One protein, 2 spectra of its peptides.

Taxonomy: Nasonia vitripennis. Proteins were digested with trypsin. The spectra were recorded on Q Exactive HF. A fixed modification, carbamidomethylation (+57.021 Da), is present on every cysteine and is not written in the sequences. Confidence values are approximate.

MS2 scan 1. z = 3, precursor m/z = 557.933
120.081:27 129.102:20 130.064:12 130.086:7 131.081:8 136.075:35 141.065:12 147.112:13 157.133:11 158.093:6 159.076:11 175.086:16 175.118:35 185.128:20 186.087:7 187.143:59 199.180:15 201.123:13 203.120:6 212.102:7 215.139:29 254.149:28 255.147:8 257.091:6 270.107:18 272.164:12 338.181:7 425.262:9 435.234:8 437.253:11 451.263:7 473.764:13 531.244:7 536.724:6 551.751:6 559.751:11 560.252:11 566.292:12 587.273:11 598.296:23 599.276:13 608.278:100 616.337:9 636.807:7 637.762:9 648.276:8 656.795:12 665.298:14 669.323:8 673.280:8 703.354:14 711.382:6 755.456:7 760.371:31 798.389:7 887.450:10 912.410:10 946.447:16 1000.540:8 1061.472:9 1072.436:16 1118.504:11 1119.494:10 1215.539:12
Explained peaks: 175.118 [y1] | 437.253 [y3] | 566.292 [y4] | 703.354 [y5] | 760.371 [y6] | 946.447 [y7] | 1061.472 [y8] | 531.244 [y8++] | 1118.504 [y9] | 559.751 [y9++] | 1215.539 [y10] | 608.278 [y10++] | 665.298 [y11++] | 159.076 [b2] | 272.164 [b3] | 912.410 [b9] | 158.093 [y1-NH3] | 599.276 [y10-H2O++] | 656.795 [y11-NH3++] | 141.065 [b2-H2O] | 254.149 [b3-H2O] | 131.081 [a2] | 157.133 [int(LA-CO)] | 185.128 [int(LA)] | 186.087 [int(AN)] | 187.143 [int(TL-CO)] | 212.102 [int(NP)] | 215.139 [int(TL)] | 270.107 [int(PGD)] | 136.075 [imm(Y)] | 560.252 [y9++ isotope]
Peptide call: GTLANPGDWGHEYVR, confident

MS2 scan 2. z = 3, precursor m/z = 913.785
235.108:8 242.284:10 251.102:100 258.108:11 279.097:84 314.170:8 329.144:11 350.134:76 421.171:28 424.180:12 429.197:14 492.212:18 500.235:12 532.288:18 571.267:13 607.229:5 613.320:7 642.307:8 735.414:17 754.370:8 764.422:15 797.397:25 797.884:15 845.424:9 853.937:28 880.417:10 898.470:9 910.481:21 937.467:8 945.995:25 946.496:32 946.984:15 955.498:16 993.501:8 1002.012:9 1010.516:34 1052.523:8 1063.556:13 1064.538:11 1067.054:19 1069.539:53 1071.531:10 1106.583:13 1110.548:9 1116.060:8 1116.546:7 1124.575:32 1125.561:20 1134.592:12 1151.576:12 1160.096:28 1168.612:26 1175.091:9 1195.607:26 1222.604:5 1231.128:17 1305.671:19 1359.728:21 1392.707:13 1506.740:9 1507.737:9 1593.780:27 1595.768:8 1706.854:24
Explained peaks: 735.414 [y6] | 898.470 [y7] | 955.498 [y8] | 1069.539 [y9] | 1168.612 [y10] | 1305.671 [y11] | 1392.707 [y12] | 1506.740 [y13] | 1593.780 [y14] | 797.397 [y14++] | 1706.854 [y15] | 853.937 [y15++] | 910.481 [y16++] | 945.995 [y17++] | 1010.516 [y18++] | 1067.054 [y19++] | 1124.575 [y20++] | 1160.096 [y21++] | 1195.607 [y22++] | 1231.128 [y23++] | 279.097 [b2] | 350.134 [b3] | 421.171 [b4] | 492.212 [b5] | 607.229 [b6] | 1052.523 [y9-NH3] | 1151.576 [y10-NH3] | 845.424 [y15-NH3++] | 937.467 [y17-NH3++] | 1002.012 [y18-NH3++] | 1116.060 [y20-NH3++] | 1222.604 [y23-NH3++] | 251.102 [a2] | 235.108 [int(YA)] | 258.108 [int(AAD)] | 314.170 [int(LEA)] | 329.144 [int(AAAD)] | 429.197 [int(ADLE)] | 946.496 [y17++ isotope] | 1507.737 [y13 isotope]
Peptide call: DYAAADLEAILSNSHVNGYFQTLAR, confident

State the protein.
26S proteasome non-ATPase regulatory subunit 2 (A0A7M7G7S1).

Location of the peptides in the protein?
GTLANPGDWGHEYVR (119-133), DYAAADLEAILSNSHVNGYFQTLAR (283-307).

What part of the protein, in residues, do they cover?
4% coverage, from 40 of 896 residues.